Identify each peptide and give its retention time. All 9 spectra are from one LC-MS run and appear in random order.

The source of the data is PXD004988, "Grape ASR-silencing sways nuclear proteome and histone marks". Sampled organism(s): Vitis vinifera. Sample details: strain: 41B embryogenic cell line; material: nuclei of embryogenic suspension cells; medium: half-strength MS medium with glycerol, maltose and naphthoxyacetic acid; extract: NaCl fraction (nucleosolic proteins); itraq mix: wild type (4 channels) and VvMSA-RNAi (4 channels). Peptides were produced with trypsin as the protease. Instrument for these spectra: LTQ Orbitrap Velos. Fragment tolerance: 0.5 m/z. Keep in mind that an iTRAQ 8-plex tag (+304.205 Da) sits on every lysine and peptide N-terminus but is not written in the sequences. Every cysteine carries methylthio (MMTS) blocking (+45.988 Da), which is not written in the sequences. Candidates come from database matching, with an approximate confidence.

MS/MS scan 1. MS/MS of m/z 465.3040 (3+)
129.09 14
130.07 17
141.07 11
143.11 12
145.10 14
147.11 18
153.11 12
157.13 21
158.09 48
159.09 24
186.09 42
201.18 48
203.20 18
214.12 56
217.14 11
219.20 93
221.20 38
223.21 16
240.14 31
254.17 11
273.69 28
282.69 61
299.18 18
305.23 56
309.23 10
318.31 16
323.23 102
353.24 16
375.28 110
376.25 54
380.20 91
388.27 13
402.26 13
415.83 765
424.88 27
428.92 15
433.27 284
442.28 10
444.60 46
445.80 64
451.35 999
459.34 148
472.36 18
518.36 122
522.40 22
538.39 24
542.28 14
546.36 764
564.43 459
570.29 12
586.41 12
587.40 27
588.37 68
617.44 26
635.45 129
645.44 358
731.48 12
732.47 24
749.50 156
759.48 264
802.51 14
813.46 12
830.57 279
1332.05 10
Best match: AGLVNALK (very strong)
Marked peaks:
y2(2+): 282.69
b4(2+): 323.23
y4(2+): 375.28
b5(2+): 380.20
b6(2+): 415.83
y5(2+): 424.88
b2: 433.27
y1: 451.35
p-18(3+): 459.34
a3: 518.36
b3: 546.36
y2: 564.43
y3-18: 617.44
y3: 635.45
b4: 645.44
y4-17: 732.47
y4: 749.50
b5: 759.48
b6: 830.57
Eluted at 55.3 min

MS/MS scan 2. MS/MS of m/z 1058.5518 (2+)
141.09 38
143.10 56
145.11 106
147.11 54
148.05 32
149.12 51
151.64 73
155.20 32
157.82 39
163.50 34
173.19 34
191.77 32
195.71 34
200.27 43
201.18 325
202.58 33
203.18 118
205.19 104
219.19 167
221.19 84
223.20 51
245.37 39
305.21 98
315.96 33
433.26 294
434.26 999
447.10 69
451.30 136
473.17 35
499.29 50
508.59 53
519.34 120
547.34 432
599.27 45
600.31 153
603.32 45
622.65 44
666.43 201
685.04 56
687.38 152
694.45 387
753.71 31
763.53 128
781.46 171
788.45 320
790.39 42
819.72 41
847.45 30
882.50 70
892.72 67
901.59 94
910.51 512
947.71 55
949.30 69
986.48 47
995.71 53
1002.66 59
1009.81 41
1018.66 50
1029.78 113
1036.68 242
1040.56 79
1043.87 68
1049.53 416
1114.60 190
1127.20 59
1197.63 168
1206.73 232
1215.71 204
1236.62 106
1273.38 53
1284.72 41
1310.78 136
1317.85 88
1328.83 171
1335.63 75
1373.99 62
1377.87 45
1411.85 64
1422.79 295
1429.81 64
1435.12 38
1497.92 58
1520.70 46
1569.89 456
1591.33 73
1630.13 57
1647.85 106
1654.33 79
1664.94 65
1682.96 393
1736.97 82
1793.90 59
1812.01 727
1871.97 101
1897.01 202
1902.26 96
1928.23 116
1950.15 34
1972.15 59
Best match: ELFSEFGTITSCK (very strong)
Marked peaks:
y1-18: 433.26
b1: 434.26
y1: 451.30
a2: 519.34
b2: 547.34
y2: 600.31
a3: 666.43
y3: 687.38
b3: 694.45
b4-18: 763.53
b4: 781.46
y4: 788.45
a5: 882.50
y5: 901.59
b5: 910.51
y6: 1002.66
b6-17: 1040.56
p-18(2+): 1049.53
b7: 1114.60
b8-18: 1197.63
y8: 1206.73
b8: 1215.71
b9-18: 1310.78
b9: 1328.83
y9: 1335.63
b10-18: 1411.85
y10: 1422.79
b10: 1429.81
y11: 1569.89
b12-18: 1647.85
y12-18: 1664.94
y12: 1682.96
Eluted at 75.3 min

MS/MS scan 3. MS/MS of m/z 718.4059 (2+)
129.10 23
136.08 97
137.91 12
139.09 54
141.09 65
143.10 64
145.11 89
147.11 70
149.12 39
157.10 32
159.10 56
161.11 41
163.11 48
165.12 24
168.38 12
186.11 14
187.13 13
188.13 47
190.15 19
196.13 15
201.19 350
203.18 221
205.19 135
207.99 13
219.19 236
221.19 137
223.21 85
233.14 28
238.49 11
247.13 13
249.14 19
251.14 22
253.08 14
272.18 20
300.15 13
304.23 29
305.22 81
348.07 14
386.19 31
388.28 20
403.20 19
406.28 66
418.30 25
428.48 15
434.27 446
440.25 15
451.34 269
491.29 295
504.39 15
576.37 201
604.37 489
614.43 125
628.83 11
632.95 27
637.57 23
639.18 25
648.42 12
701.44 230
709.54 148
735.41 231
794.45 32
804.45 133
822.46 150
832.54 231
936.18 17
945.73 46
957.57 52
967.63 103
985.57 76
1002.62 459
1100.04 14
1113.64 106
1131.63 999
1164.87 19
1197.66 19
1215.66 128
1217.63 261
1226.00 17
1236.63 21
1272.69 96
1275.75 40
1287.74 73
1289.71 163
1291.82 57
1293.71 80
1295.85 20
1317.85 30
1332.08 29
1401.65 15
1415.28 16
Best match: EGLMSYK (very strong)
Marked peaks:
imm(Y): 136.08
a1: 406.28
b1: 434.27
y1: 451.34
b2: 491.29
a3: 576.37
b3: 604.37
y2: 614.43
y3: 701.44
p-18(2+): 709.54
b4: 735.41
a5: 794.45
b5-18: 804.45
b5: 822.46
y4: 832.54
a6: 957.57
b6-18: 967.63
y6: 1002.62
Eluted at 49.8 min

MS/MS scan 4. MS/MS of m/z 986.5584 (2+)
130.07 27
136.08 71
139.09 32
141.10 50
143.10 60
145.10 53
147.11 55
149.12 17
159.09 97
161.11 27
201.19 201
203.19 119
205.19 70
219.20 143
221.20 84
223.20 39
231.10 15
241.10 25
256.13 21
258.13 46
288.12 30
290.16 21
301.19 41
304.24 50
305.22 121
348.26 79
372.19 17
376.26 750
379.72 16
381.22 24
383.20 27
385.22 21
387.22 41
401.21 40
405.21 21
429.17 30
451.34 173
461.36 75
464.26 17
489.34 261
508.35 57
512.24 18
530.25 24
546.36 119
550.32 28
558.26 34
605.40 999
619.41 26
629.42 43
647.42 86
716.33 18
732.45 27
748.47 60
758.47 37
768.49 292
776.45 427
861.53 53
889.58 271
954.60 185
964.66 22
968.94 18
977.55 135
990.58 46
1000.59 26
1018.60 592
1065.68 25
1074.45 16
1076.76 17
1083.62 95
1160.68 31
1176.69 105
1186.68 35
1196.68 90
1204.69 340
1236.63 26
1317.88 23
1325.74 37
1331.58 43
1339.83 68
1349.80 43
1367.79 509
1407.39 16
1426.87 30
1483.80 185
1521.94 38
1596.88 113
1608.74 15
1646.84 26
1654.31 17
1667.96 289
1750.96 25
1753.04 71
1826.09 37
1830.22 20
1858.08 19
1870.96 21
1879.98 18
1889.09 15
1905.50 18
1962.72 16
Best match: AIGTEIEWYPGK (strong)
Marked peaks:
imm(Y): 136.08
imm(W): 159.09
a1: 348.26
b1: 376.26
y1: 451.34
a2: 461.36
b2: 489.34
y2: 508.35
b3: 546.36
y3: 605.40
a4: 619.41
b4-18: 629.42
b4: 647.42
a5: 748.47
b5-18: 758.47
y4: 768.49
b5: 776.45
a6: 861.53
b6: 889.58
y5: 954.60
p-18(2+): 977.55
a7: 990.58
b7-18: 1000.59
b7: 1018.60
y6-18: 1065.68
y6: 1083.62
a8: 1176.69
b8-18: 1186.68
y7: 1196.68
b8: 1204.69
y8: 1325.74
a9: 1339.83
b9-18: 1349.80
b9: 1367.79
y9: 1426.87
y10: 1483.80
b11: 1521.94
y11: 1596.88
Eluted at 61.7 min

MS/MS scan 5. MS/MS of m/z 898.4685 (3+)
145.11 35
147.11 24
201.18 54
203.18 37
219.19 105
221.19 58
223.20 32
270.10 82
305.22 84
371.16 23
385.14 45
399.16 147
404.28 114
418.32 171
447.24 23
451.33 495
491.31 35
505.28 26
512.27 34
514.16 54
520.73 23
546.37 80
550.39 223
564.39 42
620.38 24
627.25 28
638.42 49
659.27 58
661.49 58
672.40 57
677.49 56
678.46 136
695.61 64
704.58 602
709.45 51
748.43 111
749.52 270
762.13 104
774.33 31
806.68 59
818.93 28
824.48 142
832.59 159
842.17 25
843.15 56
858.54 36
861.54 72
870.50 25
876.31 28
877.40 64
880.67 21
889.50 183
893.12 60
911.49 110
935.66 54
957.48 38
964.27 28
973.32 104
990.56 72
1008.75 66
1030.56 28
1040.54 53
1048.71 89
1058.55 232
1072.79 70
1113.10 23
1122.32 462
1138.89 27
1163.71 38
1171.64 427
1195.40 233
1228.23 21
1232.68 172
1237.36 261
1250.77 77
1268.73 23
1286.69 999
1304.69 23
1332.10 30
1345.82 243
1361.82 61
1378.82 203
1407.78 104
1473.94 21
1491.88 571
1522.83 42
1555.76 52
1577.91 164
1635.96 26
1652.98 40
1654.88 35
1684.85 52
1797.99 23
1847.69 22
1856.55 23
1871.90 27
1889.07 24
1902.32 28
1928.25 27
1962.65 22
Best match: VSFADSFIDPGDEIM[+15.9949]AQVK (very strong)
Marked peaks:
b1: 404.28
y1: 451.33
b2: 491.31
y6(2+): 505.28
y2: 550.39
b3-18: 620.38
b3: 638.42
y3-17: 661.49
y3: 678.46
y10(2+): 704.58
b4: 709.45
y4: 749.52
y11(2+): 762.13
b5: 824.48
b13(2+): 843.15
b6: 911.49
y14(2+): 935.66
b15(2+): 973.32
a7: 1030.56
b7-18: 1040.54
b7: 1058.55
b18-18(2+): 1113.10
b18(2+): 1122.32
b8: 1171.64
b9-18: 1268.73
b9: 1286.69
y10: 1407.78
y11: 1522.83
b12: 1555.76
y12: 1635.96
b13: 1684.85
b14: 1797.99
Eluted at 71.7 min

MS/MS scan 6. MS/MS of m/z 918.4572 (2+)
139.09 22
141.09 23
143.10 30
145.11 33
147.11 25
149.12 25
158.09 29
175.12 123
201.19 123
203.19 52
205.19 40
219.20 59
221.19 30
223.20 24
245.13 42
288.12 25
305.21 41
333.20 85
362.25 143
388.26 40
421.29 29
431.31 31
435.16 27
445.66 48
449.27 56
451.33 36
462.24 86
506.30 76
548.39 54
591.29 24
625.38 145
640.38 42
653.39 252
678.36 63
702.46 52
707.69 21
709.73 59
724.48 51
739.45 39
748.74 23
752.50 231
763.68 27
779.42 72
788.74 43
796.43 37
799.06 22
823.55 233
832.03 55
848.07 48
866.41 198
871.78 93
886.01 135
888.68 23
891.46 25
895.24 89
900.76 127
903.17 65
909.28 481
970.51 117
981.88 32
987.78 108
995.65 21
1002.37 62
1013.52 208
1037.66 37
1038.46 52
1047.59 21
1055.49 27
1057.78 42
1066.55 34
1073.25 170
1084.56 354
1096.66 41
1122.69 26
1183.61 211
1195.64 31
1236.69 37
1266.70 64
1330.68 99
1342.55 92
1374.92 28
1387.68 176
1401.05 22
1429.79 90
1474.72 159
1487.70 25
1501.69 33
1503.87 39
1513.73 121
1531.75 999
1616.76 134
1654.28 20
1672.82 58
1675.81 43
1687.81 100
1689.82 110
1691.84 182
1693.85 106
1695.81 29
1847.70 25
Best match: GSGFVAFSTSEEASR (very strong)
Marked peaks:
y1-17: 158.09
y1: 175.12
y2-17: 245.13
y3: 333.20
b1: 362.25
a2: 421.29
b2-18: 431.31
b2: 449.27
y4: 462.24
b3: 506.30
y5: 591.29
a4: 625.38
b4: 653.39
y6: 678.36
a5: 724.48
b5: 752.50
y7: 779.42
b6: 823.55
y8: 866.41
p-18(2+): 909.28
b7: 970.51
y9: 1013.52
y10-18: 1066.55
y10: 1084.56
y11: 1183.61
y12: 1330.68
y13: 1387.68
y14: 1474.72
b12: 1503.87
Eluted at 52.5 min

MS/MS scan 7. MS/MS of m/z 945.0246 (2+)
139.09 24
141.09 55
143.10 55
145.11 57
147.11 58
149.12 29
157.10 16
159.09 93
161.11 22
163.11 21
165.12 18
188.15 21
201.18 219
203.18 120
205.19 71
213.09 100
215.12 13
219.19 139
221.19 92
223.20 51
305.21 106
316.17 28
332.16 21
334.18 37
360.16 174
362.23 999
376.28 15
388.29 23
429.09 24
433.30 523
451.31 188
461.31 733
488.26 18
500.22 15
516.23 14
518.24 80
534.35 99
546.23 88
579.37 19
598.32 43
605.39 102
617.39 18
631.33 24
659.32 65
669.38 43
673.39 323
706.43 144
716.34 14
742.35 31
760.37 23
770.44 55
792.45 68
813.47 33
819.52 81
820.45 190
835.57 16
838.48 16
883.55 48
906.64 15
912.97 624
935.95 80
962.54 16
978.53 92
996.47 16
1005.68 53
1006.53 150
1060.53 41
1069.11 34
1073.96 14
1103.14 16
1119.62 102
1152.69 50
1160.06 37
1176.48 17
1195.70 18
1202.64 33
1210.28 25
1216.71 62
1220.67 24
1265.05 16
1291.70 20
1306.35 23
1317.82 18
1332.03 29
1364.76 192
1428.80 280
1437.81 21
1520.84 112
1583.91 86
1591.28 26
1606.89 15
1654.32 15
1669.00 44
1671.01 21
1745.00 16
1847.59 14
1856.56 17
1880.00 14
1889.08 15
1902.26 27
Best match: GVPDFWLTAM[+15.9949]K (very strong)
Marked peaks:
imm(W): 159.09
a1: 334.18
b1: 362.23
a2 or y1-18: 433.30
y1: 451.31
b2: 461.31
y2: 598.32
y3: 669.38
b4: 673.39
y4: 770.44
a5: 792.45
b5: 820.45
y5: 883.55
p-18(2+): 935.95
a6: 978.53
b6: 1006.53
b7: 1119.62
b8-18: 1202.64
y7: 1216.71
b8: 1220.67
b9: 1291.70
y9: 1428.80
Eluted at 66.0 min

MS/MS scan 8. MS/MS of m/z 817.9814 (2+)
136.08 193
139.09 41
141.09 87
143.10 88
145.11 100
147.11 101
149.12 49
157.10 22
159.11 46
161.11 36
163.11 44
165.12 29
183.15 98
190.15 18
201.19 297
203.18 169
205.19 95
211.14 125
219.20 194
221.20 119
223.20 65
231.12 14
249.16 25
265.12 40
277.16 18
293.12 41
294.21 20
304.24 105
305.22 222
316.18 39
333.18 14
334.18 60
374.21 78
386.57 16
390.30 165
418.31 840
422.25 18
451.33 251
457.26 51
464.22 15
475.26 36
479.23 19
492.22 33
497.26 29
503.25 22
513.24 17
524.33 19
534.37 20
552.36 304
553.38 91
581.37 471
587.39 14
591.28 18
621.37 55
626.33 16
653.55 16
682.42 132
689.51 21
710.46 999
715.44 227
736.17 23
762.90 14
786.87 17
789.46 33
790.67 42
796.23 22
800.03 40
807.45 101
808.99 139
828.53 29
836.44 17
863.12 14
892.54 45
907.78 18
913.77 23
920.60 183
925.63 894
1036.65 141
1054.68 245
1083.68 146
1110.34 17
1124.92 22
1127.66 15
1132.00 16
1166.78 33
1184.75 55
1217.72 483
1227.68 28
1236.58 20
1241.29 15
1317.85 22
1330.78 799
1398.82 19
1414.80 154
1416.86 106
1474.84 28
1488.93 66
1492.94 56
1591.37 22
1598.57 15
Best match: LYEPLYTK (very strong)
Marked peaks:
imm(Y): 136.08
a1: 390.30
b1: 418.31
y1: 451.33
y2: 552.36
b2: 581.37
a3: 682.42
b3: 710.46
y3: 715.44
b4-18: 789.46
b4: 807.45
p-18(2+): 808.99
y4: 828.53
a5: 892.54
b5: 920.60
y5: 925.63
y6-18: 1036.65
y6: 1054.68
b6: 1083.68
b7-18: 1166.78
b7: 1184.75
y7: 1217.72
Eluted at 56.3 min

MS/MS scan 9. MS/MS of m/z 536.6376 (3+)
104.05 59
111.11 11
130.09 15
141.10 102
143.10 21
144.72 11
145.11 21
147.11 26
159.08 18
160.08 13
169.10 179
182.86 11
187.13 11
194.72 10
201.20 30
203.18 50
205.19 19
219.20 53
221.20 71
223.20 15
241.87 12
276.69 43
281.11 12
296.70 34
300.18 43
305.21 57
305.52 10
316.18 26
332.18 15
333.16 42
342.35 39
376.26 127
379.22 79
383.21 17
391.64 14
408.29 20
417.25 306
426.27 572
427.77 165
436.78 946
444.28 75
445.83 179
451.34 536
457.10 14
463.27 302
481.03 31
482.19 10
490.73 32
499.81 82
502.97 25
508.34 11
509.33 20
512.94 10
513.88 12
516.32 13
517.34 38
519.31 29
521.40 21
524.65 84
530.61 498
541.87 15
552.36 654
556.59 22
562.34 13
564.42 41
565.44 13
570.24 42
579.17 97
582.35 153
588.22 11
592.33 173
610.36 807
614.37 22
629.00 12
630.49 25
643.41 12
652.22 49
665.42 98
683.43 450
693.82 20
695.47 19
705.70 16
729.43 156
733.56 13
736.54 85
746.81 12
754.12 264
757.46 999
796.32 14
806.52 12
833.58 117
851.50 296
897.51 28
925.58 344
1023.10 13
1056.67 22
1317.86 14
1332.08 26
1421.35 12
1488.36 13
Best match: ASFFPAMTK (very strong)
Marked peaks:
imm(M): 104.05
y2(2+): 276.69
y3(2+): 342.35
b1: 376.26
b4(2+): 379.22
y5-18(2+): 417.25
y5(2+): 426.27
b5(2+): 427.77
y1: 451.34
b2 or b6(2+): 463.27
y6(2+): 499.81
p-18(3+): 530.61
y2: 552.36
y7-18(2+): 564.42
b8-18(2+): 570.24
b8(2+): 579.17
a3: 582.35
b3-18: 592.33
b3: 610.36
y3-18: 665.42
y3: 683.43
a4: 729.43
y4-18: 736.54
b4: 757.46
y5-18: 833.58
y5: 851.50
b6: 925.58
b7: 1056.67
Eluted at 60.5 min